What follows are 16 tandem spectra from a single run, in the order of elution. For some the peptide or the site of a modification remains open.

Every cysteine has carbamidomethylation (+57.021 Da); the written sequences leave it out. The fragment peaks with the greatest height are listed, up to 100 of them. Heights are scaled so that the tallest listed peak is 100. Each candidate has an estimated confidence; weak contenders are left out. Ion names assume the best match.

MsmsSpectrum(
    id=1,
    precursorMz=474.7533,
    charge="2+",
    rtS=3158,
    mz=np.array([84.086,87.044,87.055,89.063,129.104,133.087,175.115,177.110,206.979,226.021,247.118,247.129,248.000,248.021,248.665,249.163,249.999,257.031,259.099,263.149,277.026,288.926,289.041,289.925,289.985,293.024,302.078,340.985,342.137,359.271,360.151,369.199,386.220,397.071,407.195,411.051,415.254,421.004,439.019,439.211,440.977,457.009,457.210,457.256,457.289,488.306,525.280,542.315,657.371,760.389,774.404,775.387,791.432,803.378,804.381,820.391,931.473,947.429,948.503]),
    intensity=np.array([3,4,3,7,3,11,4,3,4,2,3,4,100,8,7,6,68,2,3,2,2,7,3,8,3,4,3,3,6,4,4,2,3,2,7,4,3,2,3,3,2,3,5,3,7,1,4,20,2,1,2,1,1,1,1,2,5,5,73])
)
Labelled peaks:
542.32 → y4
820.39 → y6 +YD
407.20 → b3 +KYD
774.40 → b6 +PNR
525.28 → y4-NH3
263.15 → y4-NH3(2+)
803.38 → y6-NH3
948.50 → precursor
87.06 → Imm-N
804.38 → y6-NH3 13C
Ranking: {"KYDPNRR": "favoured"}
Neutral mass: 947.492 Da

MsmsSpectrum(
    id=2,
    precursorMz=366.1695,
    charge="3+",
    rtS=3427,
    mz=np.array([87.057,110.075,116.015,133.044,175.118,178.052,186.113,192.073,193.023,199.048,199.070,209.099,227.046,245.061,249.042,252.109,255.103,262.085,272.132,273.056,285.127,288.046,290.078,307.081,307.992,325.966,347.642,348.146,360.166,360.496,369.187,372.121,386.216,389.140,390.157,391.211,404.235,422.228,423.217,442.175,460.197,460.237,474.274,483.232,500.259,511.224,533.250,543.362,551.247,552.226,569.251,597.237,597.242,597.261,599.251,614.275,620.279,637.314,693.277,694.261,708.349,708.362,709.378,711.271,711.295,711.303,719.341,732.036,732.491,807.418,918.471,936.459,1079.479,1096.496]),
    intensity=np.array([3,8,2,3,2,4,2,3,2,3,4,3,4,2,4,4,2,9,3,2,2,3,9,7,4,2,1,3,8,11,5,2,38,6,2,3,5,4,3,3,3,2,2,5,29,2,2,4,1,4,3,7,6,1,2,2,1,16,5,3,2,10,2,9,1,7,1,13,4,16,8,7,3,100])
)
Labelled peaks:
175.12 → y1 +R
386.22 → y3 +PN
500.26 → y4 +N
637.31 → y5 +H
708.35 → y6 +A
807.42 → y7 +V
936.46 → y8 +E
290.08 → b2 +CE
597.24 → b5 +VAH
272.13 → y2-NH3
369.19 → y3-NH3
483.23 → y4-NH3
442.18 → b4-H2O
693.28 → b6-H2O
694.26 → b6-NH3
133.04 → a1
262.09 → a2
569.25 → a5
360.17 → precursor-H2O(3+)
360.50 → precursor-NH3(3+)
1096.50 → precursor
Ranking: {"CEVAHNPNR": "secure"}
PTMs: only the fixed ones; Formula: C43H69N17O15S; Calculated monoisotopic mass: 1095.4880 Da; Taxon: Helicobacter pylori; Neutral mass: 1095.487 Da

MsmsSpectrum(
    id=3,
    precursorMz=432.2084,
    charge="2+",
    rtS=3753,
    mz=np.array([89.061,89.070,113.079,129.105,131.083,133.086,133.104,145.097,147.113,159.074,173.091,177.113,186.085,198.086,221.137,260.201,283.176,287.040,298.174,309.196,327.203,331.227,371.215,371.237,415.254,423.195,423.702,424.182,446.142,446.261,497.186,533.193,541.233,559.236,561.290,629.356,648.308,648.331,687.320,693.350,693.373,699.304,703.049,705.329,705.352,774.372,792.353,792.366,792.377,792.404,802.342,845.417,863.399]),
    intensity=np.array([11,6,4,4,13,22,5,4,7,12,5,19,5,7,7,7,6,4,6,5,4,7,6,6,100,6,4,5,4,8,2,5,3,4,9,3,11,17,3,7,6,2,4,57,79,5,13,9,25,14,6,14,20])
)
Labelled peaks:
147.11 → y1 +K
260.20 → y2 +I
446.26 → y4 +DA
561.29 → y5 +D
648.33 → y6 +S
705.35 → y7 +G
792.38 → y8 +S
159.07 → b2 +AS
533.19 → b6
687.32 → y7-H2O
774.37 → y8-H2O
198.09 → b3-H2O
699.30 → b8-H2O
131.08 → a2
423.70 → precursor-NH3(2+)
Ranking: {"ASGSDDAIK": "secure"}
PTMs: none; Formula: C34H58N10O16; Calculated monoisotopic mass: 862.4032 Da; Taxon: Helicobacter pylori; Neutral mass: 862.402 Da

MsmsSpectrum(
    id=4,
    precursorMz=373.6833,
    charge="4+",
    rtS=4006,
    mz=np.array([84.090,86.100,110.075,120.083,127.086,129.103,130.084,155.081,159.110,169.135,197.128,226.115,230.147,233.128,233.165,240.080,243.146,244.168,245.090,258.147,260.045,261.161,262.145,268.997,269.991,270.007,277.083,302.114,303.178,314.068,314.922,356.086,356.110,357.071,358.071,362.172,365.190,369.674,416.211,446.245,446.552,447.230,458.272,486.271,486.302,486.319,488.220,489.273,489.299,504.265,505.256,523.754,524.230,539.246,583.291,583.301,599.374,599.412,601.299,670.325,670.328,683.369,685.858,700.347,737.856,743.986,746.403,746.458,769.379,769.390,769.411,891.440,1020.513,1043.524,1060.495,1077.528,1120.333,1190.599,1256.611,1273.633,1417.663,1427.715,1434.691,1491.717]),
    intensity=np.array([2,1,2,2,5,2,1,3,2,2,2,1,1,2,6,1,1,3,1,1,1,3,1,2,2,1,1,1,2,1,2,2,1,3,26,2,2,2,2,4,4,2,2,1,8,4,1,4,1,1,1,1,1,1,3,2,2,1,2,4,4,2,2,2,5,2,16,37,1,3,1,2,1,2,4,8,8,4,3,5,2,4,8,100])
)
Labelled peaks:
446.25 → y4
583.29 → y5 +H
670.33 → y6 +S
769.39 → y7 +V
1020.51 → y9 +NH
1077.53 → y10 +G
1190.60 → y11 +I
446.55 → y12(3+) +M(+15.99)
1434.69 → y13 +P
155.08 → b2 +GP
302.11 → b3 +M(+15.99)
362.17 → b7(2+)
523.75 → b10(2+) +VSH
129.10 → y1-H2O
130.08 → y1-NH3
243.15 → y2-H2O
1060.50 → y10-NH3
1273.63 → y12-CH4SO
1417.66 → y13-NH3
127.09 → a2
1491.72 → precursor
Ranking: {"GPM(+15.99)IGNHVSHANNK": "probable"}
PTMs: oxidation on M3; Formula: C61H98N22O20S; Calculated monoisotopic mass: 1490.7048 Da; Taxon: Helicobacter pylori; Neutral mass: 1490.704 Da

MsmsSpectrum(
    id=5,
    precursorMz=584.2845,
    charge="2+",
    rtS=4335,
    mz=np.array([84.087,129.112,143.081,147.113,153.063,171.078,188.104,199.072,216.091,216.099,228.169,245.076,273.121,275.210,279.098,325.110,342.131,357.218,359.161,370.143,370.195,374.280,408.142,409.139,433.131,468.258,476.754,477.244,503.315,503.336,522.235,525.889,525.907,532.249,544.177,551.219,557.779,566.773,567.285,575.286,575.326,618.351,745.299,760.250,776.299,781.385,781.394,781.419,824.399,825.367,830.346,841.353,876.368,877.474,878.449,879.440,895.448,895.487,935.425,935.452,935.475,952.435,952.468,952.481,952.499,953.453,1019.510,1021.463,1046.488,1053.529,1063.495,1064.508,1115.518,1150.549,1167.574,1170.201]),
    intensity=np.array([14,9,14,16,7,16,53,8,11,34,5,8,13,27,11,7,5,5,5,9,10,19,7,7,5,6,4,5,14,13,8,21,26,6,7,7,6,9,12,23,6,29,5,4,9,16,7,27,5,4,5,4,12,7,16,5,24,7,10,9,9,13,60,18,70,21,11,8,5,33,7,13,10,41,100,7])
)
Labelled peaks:
147.11 → y1 +K
275.21 → y2 +K
374.28 → y3 +V
503.32 → y4 +E
618.35 → y5 +D
781.42 → y6 +Y
895.45 → y7 +N
952.47 → y8 +G
1053.53 → y9 +T
216.10 → b2 +NT
273.12 → b3 +G
1021.46 → b9
878.45 → y7-NH3
935.45 → y8-NH3
199.07 → b2-NH3
370.14 → b4-NH3
776.30 → b7-H2O
188.10 → a2
575.29 → precursor-H2O(2+)
1167.57 → precursor
357.22 → int EVK
408.14 → int YDE
Ranking: {"NTGNYDEVKK": "secure"}
PTMs: none; Formula: C49H78N14O19; Calculated monoisotopic mass: 1166.5568 Da; Neutral mass: 1166.554 Da

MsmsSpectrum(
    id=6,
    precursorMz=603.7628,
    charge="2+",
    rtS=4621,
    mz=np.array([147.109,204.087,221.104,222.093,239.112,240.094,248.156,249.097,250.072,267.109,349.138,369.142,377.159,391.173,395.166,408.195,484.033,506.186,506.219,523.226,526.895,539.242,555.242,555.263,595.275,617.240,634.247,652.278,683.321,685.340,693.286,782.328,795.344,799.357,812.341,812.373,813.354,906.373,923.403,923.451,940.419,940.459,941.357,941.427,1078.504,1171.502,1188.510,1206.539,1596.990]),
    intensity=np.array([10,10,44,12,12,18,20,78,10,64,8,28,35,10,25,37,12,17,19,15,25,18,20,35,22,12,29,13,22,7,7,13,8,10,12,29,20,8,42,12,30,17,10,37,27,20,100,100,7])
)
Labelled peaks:
248.16 → y2 +TK
408.20 → y3 +C
555.26 → y4 +F
683.32 → y5 +Q
812.37 → y6 +E
940.42 → y7 +Q
539.24 → y8(2+) +H
267.11 → b2 +EH
395.17 → b3 +Q
652.28 → b5 +EQ
795.34 → y6-NH3
923.40 → y7-NH3
249.10 → b2-H2O
377.16 → b3-H2O
634.25 → b5-H2O
391.17 → b6-H2O(2+)
941.36 → b7-H2O
239.11 → a2
523.23 → int HQEQ
Ranking: {"EHQEQFCTK": "secure"}
PTMs: only the fixed ones; Formula: C50H75N15O18S; Calculated monoisotopic mass: 1205.5135 Da; Neutral mass: 1205.511 Da

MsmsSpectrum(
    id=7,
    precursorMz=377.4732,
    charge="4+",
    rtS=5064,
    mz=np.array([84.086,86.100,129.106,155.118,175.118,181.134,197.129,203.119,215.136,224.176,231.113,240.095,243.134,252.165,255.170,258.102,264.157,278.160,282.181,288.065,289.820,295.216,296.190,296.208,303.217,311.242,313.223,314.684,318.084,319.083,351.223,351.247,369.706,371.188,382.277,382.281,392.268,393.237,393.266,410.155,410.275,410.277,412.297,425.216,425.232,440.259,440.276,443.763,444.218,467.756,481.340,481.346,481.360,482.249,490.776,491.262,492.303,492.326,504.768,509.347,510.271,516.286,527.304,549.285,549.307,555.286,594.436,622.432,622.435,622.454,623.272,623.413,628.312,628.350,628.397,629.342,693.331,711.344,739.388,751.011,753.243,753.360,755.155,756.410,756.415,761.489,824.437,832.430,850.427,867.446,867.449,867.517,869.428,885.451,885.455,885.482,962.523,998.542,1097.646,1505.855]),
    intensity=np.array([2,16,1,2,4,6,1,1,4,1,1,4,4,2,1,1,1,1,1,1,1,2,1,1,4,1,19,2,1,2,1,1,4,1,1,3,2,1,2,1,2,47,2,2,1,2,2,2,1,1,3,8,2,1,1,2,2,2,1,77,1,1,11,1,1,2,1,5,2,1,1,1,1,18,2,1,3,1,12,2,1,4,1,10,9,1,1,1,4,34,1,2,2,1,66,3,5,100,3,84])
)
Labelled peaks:
175.12 → y1 +R
303.22 → y2 +K
440.28 → y3 +H
527.30 → y4 +S
264.16 → y4(2+)
628.35 → y5 +T
314.68 → y5(2+)
756.41 → y6 +Q
885.46 → y7 +E
998.54 → y8 +I
549.31 → y9(2+) +V
313.22 → b3 +KIA
410.28 → b4 +P
509.35 → b5 +V
622.43 → b6 +I
510.27 → y4-NH3
739.39 → y6-NH3
369.71 → y6-H2O(2+)
867.45 → y7-H2O
490.78 → y8-H2O(2+)
491.26 → y8-NH3(2+)
224.18 → b2-H2O
295.22 → b3-H2O
392.27 → b4-H2O
197.13 → b4-NH3(2+)
492.33 → b5-NH3
382.28 → a4
594.44 → a6
243.13 → int IE
282.18 → int IAP
Ranking: {"KIAPVIEQTSHKR": "secure"}
PTMs: none; Formula: C66H115N21O19; Calculated monoisotopic mass: 1505.8678 Da; Taxon: Helicobacter pylori; Neutral mass: 1505.864 Da

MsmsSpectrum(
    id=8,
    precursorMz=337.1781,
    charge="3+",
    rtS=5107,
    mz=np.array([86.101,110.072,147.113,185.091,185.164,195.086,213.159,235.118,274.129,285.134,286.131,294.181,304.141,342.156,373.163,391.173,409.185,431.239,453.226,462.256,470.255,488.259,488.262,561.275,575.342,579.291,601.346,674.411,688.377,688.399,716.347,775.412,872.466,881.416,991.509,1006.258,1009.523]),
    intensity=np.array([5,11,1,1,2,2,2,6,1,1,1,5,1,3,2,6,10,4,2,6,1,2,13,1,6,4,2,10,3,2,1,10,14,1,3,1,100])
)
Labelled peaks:
147.11 → y1 +K
294.18 → y2 +F
431.24 → y3 +H
488.26 → y4 +G
601.35 → y5 +L
688.38 → y6 +S
775.41 → y7 +S
872.47 → y8 +P
235.12 → b2 +HP
409.19 → b4 +SS
579.29 → b6 +LG
716.35 → b7 +H
470.26 → y4-H2O
304.14 → b3-H2O
391.17 → b4-H2O
561.28 → b6-H2O
1009.52 → precursor
342.16 → int GHF
110.07 → Imm-H
Ranking: {"HPSSLGHFK": "secure"}
PTMs: none; Formula: C46H68N14O12; Calculated monoisotopic mass: 1008.5141 Da; Taxon: Helicobacter pylori; Neutral mass: 1008.512 Da

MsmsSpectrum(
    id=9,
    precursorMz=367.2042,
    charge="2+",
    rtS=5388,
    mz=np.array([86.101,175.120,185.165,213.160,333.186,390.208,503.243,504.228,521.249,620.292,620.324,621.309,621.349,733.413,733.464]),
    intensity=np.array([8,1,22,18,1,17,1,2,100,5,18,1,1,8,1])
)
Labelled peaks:
175.12 → y1 +R
333.19 → y3 +SA
390.21 → y4 +G
521.25 → y5 +M
620.32 → y6 +V
213.16 → b2 +IV
503.24 → y5-H2O
504.23 → y5-NH3
185.17 → a2
Ranking: {"IVMGSAR": "secure"}
PTMs: none; Formula: C30H56N10O9S; Calculated monoisotopic mass: 732.3952 Da; Taxon: Helicobacter pylori; Neutral mass: 732.394 Da

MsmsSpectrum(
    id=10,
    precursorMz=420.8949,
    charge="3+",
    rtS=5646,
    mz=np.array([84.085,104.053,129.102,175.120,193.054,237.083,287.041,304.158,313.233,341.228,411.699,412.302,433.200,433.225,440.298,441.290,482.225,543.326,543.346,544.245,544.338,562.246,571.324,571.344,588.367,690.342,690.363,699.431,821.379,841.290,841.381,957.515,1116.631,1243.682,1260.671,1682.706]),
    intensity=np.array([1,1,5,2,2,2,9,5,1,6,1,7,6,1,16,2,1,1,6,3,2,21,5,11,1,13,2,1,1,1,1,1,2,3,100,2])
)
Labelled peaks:
175.12 → y1 +R
304.16 → y2 +E
433.20 → y3 +E
562.25 → y4 +E
690.34 → y5 +K
821.38 → y6 +M
341.23 → b3 +RLA
440.30 → b4 +V
571.34 → b5 +M
699.43 → b6 +K
957.52 → b8 +EE
544.25 → y4-H2O
313.23 → a3
412.30 → a4
543.35 → a5
1260.67 → precursor
104.05 → Imm-M
Ranking: {"RLAVMKEEER": "secure"}
PTMs: none; Formula: C52H93N17O17S; Calculated monoisotopic mass: 1259.6656 Da; Neutral mass: 1259.663 Da

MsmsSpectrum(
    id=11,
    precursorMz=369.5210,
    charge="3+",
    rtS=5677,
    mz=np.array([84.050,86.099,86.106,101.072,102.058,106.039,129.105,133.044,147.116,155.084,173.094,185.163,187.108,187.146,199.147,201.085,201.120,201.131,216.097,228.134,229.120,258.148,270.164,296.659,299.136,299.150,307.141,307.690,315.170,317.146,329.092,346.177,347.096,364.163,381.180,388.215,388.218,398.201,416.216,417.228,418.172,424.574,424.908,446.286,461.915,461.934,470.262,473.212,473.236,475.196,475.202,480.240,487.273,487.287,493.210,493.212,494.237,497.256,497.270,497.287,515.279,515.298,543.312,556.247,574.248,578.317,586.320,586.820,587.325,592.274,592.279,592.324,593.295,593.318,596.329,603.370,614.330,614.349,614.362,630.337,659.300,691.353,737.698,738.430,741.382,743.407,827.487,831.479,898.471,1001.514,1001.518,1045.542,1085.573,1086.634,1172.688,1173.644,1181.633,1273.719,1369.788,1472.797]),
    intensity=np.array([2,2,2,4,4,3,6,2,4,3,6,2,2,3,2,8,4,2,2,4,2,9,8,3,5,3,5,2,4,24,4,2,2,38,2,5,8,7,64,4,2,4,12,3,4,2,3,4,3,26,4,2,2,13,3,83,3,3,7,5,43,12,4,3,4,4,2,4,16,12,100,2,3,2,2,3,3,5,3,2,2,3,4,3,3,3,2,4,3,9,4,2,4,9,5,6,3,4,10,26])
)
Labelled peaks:
307.14 → y2 +CK
364.16 → y3 +G
493.21 → y4 +E
592.27 → y5 +V
691.35 → y6 +V
346.18 → y6(2+)
317.15 → b3 +TSQ
416.22 → b4 +V
515.28 → b5 +V
614.35 → b6 +V
743.41 → b7 +E
475.20 → y4-H2O
299.14 → b3-H2O
398.20 → b4-H2O
497.27 → b5-H2O
596.33 → b6-H2O
388.22 → a4
487.29 → a5
101.07 → Imm-Q
133.04 → Imm-C(cam)
Ranking: {"TSQVVVEGCK": "secure"}
PTMs: only the fixed ones; Formula: C45H79N13O17S; Calculated monoisotopic mass: 1105.5438 Da; Taxon: Helicobacter pylori; Neutral mass: 1105.541 Da

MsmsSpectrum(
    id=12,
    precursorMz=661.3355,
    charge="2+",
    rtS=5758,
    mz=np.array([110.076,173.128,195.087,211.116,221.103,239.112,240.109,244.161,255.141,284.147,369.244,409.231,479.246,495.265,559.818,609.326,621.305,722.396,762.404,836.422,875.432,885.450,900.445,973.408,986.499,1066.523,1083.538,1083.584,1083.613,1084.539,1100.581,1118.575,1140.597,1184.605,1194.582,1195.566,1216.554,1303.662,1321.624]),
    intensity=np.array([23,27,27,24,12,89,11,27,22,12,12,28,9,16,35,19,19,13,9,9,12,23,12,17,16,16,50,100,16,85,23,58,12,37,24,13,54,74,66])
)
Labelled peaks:
409.23 → y3 +HPR
722.40 → y6 +IAE
885.45 → y7 +Y
986.50 → y8 +T
1083.54 → y9 +P
1184.61 → y10 +T
239.11 → b2 +HT
255.14 → y2-NH3
1066.52 → y9-NH3
221.10 → b2-H2O
211.12 → a2
Ranking: {"HTPTYIAEHPR": "secure"}
PTMs: none; Formula: C59H88N18O17; Calculated monoisotopic mass: 1320.6575 Da; Neutral mass: 1320.656 Da

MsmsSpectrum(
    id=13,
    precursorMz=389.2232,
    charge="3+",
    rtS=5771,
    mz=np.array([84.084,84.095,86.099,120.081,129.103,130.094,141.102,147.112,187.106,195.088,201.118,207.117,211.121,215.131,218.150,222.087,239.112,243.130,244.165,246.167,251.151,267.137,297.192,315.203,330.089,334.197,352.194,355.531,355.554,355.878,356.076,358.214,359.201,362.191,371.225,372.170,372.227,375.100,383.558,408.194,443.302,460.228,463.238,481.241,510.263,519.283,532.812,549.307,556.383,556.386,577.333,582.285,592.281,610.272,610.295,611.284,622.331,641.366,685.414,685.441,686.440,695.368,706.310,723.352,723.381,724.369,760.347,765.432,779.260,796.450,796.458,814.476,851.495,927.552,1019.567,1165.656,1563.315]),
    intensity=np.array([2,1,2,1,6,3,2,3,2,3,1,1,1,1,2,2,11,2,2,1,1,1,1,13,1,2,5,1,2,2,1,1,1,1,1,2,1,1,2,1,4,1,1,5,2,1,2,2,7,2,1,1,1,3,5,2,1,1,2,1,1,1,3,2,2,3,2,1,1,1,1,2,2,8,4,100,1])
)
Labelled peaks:
147.11 → y1 +K
218.15 → y2 +A
315.20 → y3 +P
443.30 → y4 +K
556.38 → y5 +L
685.41 → y6 +E
814.48 → y7 +E
927.55 → y8 +L
532.81 → y9(2+) +H
239.11 → b2 +TH
352.19 → b3 +L
481.24 → b4 +E
610.30 → b5 +E
723.38 → b6 +L
362.19 → b6(2+)
1019.57 → b9 +KPA
129.10 → y1-H2O
297.19 → y3-H2O
796.46 → y7-H2O
463.24 → b4-H2O
592.28 → b5-H2O
211.12 → a2
582.29 → a5
1165.66 → precursor
86.10 → Imm-L/I
Ranking: {"THLEELKPAK": "secure"}
PTMs: none; Formula: C52H88N14O16; Calculated monoisotopic mass: 1164.6503 Da; Neutral mass: 1164.648 Da

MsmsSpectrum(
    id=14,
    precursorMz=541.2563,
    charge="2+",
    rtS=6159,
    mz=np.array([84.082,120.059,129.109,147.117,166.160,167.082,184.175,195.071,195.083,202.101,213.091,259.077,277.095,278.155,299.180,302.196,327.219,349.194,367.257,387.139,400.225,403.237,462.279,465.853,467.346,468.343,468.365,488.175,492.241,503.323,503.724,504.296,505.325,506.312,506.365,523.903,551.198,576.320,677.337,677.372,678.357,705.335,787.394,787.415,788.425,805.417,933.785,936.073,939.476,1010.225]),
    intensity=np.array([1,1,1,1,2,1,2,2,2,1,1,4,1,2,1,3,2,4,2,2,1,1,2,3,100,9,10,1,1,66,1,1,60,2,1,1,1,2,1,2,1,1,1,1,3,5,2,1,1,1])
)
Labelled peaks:
278.16 → y2 +MK
349.19 → y3 +A
462.28 → y4 +I
576.32 → y5 +N
677.37 → y6 +T
805.42 → y7 +Q
787.42 → y7-H2O
259.08 → b2-H2O
387.14 → b3-H2O
84.08 → Imm-K-NH3
Ranking: {"EM(+15.99)QTNIAMK": "probable"}
PTMs: oxidation on M2; Formula: C43H76N12O16S2; Calculated monoisotopic mass: 1080.4944 Da; Taxon: Helicobacter pylori; Neutral mass: 1080.498 Da

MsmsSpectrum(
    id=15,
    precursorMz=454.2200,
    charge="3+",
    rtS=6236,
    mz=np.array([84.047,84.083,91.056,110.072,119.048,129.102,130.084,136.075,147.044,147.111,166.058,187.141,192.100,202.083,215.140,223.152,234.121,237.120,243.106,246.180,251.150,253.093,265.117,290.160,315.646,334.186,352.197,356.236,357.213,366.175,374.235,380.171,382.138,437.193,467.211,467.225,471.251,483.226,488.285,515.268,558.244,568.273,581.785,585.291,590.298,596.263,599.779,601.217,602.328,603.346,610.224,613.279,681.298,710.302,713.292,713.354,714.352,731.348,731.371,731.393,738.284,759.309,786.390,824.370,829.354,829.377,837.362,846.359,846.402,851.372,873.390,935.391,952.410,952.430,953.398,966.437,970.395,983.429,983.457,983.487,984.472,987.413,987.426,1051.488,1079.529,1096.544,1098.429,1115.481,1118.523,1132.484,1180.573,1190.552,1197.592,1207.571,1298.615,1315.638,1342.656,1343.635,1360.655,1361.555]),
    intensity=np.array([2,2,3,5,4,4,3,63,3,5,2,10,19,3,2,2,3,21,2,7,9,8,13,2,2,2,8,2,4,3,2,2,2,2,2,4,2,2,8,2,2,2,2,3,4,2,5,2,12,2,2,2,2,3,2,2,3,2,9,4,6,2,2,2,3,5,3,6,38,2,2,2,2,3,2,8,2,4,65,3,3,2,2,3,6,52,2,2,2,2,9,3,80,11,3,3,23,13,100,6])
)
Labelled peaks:
147.11 → y1 +K
246.18 → y2 +V
488.29 → y4 +NQ
602.33 → y5 +N
731.37 → y6 +E
846.40 → y7 +D
983.46 → y8 +H
1096.54 → y9 +I
1197.59 → y10 +T
265.12 → b2 +YT
515.27 → b4 +IH
315.65 → b5(2+) +D
380.17 → b6(2+) +E
437.19 → b7(2+) +N
987.41 → b8 +N
1115.48 → b9 +Q
558.24 → b9(2+)
129.10 → y1-H2O
130.08 → y1-NH3
357.21 → y3-NH3
713.35 → y6-H2O
714.35 → y6-NH3
829.38 → y7-NH3
966.44 → y8-NH3
483.23 → y8-H2O(2+)
1079.53 → y9-NH3
1180.57 → y10-NH3
590.30 → y10-H2O(2+)
970.40 → b8-NH3
237.12 → a2
1360.66 → precursor
215.14 → int TI
251.15 → int IH
253.09 → int HD
334.19 → int TIH-H2O
352.20 → int TIH
382.14 → int HDE
467.23 → int TIHD
110.07 → Imm-H
136.08 → Imm-Y
Ranking: {"YTIHDENNQVK": "secure"}
PTMs: none; Formula: C58H89N17O21; Calculated monoisotopic mass: 1359.6419 Da; Taxon: Helicobacter pylori; Neutral mass: 1359.638 Da

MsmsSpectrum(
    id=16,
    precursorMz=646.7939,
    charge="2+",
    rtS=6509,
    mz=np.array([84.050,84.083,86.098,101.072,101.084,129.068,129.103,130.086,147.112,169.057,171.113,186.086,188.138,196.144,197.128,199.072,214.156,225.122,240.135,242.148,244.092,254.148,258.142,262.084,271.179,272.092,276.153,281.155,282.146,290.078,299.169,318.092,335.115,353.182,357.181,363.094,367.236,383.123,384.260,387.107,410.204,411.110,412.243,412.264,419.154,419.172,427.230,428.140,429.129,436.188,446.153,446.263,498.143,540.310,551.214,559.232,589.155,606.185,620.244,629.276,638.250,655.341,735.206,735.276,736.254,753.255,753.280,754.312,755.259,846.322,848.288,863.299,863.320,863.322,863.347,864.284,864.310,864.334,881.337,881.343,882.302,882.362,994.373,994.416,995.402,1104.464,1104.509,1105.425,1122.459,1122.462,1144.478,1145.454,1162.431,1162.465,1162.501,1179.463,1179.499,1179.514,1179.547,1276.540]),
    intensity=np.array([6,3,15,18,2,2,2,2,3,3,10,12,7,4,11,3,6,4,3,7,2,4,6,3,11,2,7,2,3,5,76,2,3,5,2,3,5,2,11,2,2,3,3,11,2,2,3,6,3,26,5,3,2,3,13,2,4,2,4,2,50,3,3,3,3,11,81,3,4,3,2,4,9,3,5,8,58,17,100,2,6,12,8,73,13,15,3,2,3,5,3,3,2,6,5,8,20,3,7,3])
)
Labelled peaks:
147.11 → y1 +K
276.15 → y2 +E
436.19 → y3 +C
551.21 → y4 +D
638.25 → y5 +S
753.28 → y6 +D
881.34 → y7 +Q
994.42 → y8 +I
1122.46 → y9 +Q
1179.50 → y10 +G
171.11 → b2 +LG
299.17 → b3 +Q
412.26 → b4 +I
540.31 → b5 +Q
655.34 → b6 +D
129.10 → y1-H2O
130.09 → y1-NH3
258.14 → y2-H2O
419.15 → y3-NH3
620.24 → y5-H2O
735.28 → y6-H2O
736.25 → y6-NH3
863.32 → y7-H2O
864.31 → y7-NH3
1104.46 → y9-H2O
1105.43 → y9-NH3
1162.47 → y10-NH3
282.15 → b3-NH3
271.18 → a3
384.26 → a4
186.09 → int GQ
214.16 → int QI-CO
242.15 → int QI
244.09 → int QD
318.09 → int DSD
427.23 → int GQIQ
446.15 → int QDSD
86.10 → Imm-L/I
101.07 → Imm-Q
Ranking: {"LGQIQDSDCEK": "secure"}
PTMs: only the fixed ones; Formula: C51H85N15O22S; Calculated monoisotopic mass: 1291.5714 Da; Taxon: Helicobacter pylori; Neutral mass: 1291.573 Da

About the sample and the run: The sample: organism: Helicobacter pylori. enzyme=trypsin.